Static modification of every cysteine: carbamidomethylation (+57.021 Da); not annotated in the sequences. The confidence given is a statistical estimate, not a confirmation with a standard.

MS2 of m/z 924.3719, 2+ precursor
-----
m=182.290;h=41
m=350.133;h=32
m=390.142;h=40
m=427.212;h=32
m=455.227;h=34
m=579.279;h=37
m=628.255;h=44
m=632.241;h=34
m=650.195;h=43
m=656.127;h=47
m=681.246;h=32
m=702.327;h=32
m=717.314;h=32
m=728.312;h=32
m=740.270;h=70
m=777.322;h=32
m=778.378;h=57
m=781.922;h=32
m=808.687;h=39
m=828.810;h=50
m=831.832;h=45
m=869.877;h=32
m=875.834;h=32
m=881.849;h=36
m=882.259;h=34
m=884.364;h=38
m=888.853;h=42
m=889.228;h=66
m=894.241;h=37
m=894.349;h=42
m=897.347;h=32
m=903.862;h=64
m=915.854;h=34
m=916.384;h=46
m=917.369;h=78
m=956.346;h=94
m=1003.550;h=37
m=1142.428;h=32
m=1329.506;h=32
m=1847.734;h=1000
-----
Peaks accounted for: 740.270: y6, 956.346: y8, 1142.428: y9, 915.854: parent-NH3²⁺, 1847.734: parent
Hits:
#1 WGLYGEWSECDGCTK - about even
Observed mass: 1846.729 Da

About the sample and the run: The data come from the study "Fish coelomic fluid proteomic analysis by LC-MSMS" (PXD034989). Enzymatic digestion was performed using trypsin. Instrument of acquisition: timsTOF Pro.